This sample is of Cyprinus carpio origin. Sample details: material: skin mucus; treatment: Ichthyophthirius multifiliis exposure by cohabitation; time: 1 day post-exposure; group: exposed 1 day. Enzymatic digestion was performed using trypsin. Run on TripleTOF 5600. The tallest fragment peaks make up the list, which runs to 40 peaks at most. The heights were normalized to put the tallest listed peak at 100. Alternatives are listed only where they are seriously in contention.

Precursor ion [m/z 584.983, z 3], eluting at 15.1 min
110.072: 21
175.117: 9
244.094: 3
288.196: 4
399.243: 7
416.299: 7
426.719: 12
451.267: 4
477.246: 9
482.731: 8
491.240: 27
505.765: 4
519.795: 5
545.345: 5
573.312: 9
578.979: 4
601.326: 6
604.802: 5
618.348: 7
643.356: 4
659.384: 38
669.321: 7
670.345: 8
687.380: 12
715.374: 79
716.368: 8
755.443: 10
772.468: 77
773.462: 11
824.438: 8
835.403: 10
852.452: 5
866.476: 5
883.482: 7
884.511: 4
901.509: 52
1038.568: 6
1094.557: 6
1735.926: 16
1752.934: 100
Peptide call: RLETTNHELNEKLR
Posterior probability: 0.99
Modifications: none | Theoretical neutral mass: 1751.9278 Da | Intensity explained: 83% | Bond coverage: 9 of 13 | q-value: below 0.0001 | Neutral mass: 1751.927 Da
Annotation: 1752.934 is prec, 715.374 is b6, 772.468 is y6, 901.509 is y7, 659.384 is y5, 491.240 is b8²⁺, 110.072 is imm. H, 687.380 is a6, 426.719 is b7²⁺, 835.403 is b7-NH3, 755.443 is y6-NH3, 175.117 is y1, 482.731 is b8-NH3²⁺, 669.321 is b11²⁺, 416.299 is y3, 399.243 is b3, 601.326 is b5, 1038.568 is y8, 1094.557 is b9, 545.345 is y4, 519.795 is y8²⁺, 604.802 is b10²⁺, 578.979 is prec-H2O³⁺, 451.267 is y7²⁺, 244.094 is internal NE